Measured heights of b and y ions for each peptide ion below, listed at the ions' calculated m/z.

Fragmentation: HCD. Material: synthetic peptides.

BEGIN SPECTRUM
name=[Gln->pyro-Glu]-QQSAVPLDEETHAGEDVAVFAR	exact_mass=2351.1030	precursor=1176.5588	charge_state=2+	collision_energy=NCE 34
#mz,relative abundance,ion
398.1670,1000,b4
928.4447,1000,y17++
327.1299,870,b3
1855.8821,790,y17
963.4894,700,y9
1034.5265,700,y10
662.3984,610,y6
1171.5854,440,y11
1272.6332,390,y12
1530.7183,230,y14
393.2245,210,y3
240.0979,200,b2
563.3300,190,y5
175.1190,180,y1
777.4254,180,y7
1645.7452,170,y15
823.3763,160,y15++
497.2354,150,b5
1401.6757,150,y13
492.2929,110,y4
586.2964,110,y11++
246.1561,90,y2
765.8628,90,y14++
906.4680,90,y8
977.9789,70,y18++
1758.8293,60,y16
636.8202,50,y12++
879.9183,50,y16++
1318.5909,50,b12
END SPECTRUM

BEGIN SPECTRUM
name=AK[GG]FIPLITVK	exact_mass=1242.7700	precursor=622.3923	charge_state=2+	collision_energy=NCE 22
#mz,relative abundance,ion
930.6023,1000,y8
670.4498,500,y6
314.1823,420,b2
574.3348,260,b4
783.5339,240,y7
461.2507,160,b3
586.8737,140,y9++
347.2289,90,y3
897.5557,70,b7
147.1128,60,y1
998.6033,30,b8
1097.6718,30,b9
END SPECTRUM

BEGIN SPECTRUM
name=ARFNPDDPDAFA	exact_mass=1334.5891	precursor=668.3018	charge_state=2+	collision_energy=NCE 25
#mz,relative abundance,ion
1099.4803,1000,b10
237.1234,650,y2
550.2438,600,b10++
816.3635,540,b7
623.7780,290,b11++
514.7252,240,b9++
1028.4432,240,b9
489.2568,200,b4
520.2402,170,y5
701.3365,90,b6
408.6854,50,b7++
847.3469,50,y8
308.1605,40,y3
228.1455,20,b2
457.2118,20,b8++
375.2139,10,b3
635.2672,10,y6
END SPECTRUM

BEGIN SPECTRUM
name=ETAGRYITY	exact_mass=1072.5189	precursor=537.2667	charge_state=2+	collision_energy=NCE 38
#mz,relative abundance,ion
182.0812,1000,y1
843.4359,670,y7
283.1288,510,y2
772.3988,310,y6
515.2573,210,b5
678.3206,210,b6
791.4046,130,b7
944.4836,90,y8
231.0975,70,b2
892.4523,50,b8
715.3774,30,y5
END SPECTRUM

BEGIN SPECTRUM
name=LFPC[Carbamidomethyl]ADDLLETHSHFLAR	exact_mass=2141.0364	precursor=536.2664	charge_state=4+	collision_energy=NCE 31
#mz,relative abundance,ion
627.9686,1000,y16+++
549.2780,610,y9++
605.8200,530,y10++
812.9075,430,y14++
484.7567,390,y8++
892.9229,390,y15++
730.3995,360,y6
261.1598,280,b2
434.2328,210,y7++
643.3674,200,y5
506.3085,170,y4
777.3890,160,y13++
662.3621,150,y11++
968.5061,130,y8
719.8755,120,y12++
867.4584,120,y7
359.2401,110,y3
175.1190,100,y1
1097.5487,100,y9
246.1561,70,y2
404.2158,70,y10+++
595.6177,60,y15+++
819.3342,40,b7
1210.6327,40,y10
323.5069,30,y8+++
365.7034,30,y6++
253.6579,20,y4++
322.1874,20,y5++
676.9914,20,y17+++
932.4182,10,b8
END SPECTRUM

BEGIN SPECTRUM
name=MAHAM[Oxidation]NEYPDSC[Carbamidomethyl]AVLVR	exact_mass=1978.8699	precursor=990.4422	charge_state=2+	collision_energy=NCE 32
#mz,relative abundance,ion
1016.5193,1000,y9
340.1438,990,b3
804.4396,500,y7
411.1809,470,b4
1179.5826,430,y10
889.4034,340,y15++
175.1190,290,y1
1422.6682,270,y12
801.3018,180,b7
964.3652,180,b8
1308.6252,180,y11
387.2714,160,y3
558.2163,130,b5
1569.7036,120,y13
1640.7407,120,y14
672.2592,90,b6
274.1874,80,y2
557.3770,60,y5
486.3398,50,y4
717.4076,40,y6
924.9220,30,y16++
1176.4448,30,b10
747.7759,20,b13++
1593.6130,20,b14
END SPECTRUM

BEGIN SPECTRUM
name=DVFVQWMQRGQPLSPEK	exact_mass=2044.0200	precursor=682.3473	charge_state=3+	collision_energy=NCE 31
#mz,relative abundance,ion
187.1077,1000,y3++
373.2082,490,y3
215.1026,470,b2
792.9012,470,y13++
362.1711,430,b3
793.4008,350,b13++
728.8719,340,y12++
915.9696,320,y15++
842.4354,270,y14++
670.3770,260,y6
460.2402,200,y4
635.8323,160,y11++
461.2395,110,b4
147.1128,90,y1
570.3120,70,y10++
506.2827,60,y9++
335.6921,40,y6++
276.1554,30,y2
775.3774,30,b6
855.4570,30,y8
573.3243,20,y5
589.2980,20,b5
1270.6572,10,y11
1456.7366,10,y12
END SPECTRUM

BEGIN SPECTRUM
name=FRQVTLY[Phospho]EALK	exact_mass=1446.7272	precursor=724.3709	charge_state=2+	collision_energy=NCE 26
#mz,relative abundance,ion
1301.6289,1000,b10
147.1128,910,y1
1188.5449,910,b9
559.2575,500,b8++
917.4380,400,y7
594.7761,370,b9++
1117.5078,360,b8
531.3038,340,b4
260.1969,330,y2
331.2340,310,y3
494.7362,210,b7++
703.3062,200,y5
304.1768,180,b2
745.4355,170,b6
1144.5649,170,y9
651.3181,100,b10++
1016.5064,100,y8
432.2354,80,b3
988.4652,80,b7
460.2766,70,y4
END SPECTRUM